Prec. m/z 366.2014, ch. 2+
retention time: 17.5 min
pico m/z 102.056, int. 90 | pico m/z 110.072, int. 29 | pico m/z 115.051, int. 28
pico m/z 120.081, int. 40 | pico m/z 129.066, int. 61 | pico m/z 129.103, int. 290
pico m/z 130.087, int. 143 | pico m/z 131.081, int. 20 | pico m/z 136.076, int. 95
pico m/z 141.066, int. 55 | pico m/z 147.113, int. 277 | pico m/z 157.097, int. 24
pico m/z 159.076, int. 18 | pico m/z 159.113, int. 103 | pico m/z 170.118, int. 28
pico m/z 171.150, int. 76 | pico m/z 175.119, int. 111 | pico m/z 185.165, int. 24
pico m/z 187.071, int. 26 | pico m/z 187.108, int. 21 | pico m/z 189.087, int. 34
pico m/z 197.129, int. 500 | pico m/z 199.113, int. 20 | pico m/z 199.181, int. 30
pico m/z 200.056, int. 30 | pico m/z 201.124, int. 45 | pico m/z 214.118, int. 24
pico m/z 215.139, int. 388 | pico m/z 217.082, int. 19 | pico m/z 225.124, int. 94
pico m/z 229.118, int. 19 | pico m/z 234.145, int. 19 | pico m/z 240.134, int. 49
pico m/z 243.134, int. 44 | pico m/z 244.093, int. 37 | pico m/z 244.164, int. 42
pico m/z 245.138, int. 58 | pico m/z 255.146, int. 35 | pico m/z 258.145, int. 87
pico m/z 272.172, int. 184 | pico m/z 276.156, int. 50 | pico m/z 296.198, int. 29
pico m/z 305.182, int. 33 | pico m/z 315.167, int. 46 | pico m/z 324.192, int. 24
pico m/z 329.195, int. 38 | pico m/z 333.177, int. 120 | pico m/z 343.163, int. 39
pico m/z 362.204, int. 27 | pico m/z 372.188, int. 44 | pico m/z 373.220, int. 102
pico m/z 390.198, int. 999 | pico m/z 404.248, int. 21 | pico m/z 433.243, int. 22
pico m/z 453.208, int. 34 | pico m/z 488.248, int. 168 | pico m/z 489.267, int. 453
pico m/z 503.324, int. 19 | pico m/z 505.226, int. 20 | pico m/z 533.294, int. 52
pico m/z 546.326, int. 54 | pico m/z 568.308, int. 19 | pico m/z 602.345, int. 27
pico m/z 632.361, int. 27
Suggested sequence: ELVGGEK (almost certain, 99%)
Calculated monoisotopic mass: 730.3861 Da; Error: +2.9 ppm; Protein match: ABC-type transport system, ATP-binding protein (CD630_20680, Q188D7); Species: Clostridioides difficile; Measured neutral mass: 730.388 Da
Assignments:
m/z 147.113: y1
m/z 276.156: y2
m/z 333.177: y3
m/z 390.198: y4
m/z 489.267: y5
m/z 245.138: y5^2
m/z 602.345: y6
m/z 243.134: b2
m/z 129.103: y1-H2O
m/z 130.087: y1-NH3
m/z 258.145: y2-H2O
m/z 315.167: y3-H2O
m/z 372.188: y4-H2O
m/z 225.124: b2-H2O
m/z 324.192: b3-H2O
m/z 102.056: a1
m/z 215.139: a2
m/z 115.051: int GG
m/z 157.097: int VG
m/z 159.076: int GE-CO
m/z 187.071: int GE
m/z 214.118: int VGG
m/z 244.093: int GGE
m/z 343.163: int VGGE

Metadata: Sample: Clostridioides difficile 630. Experimental condition: strain: 630; material: spores; extract: total spore proteins, urea 8 M. The proteins had been digested by trypsin. Measured on Q Exactive HF (HCD).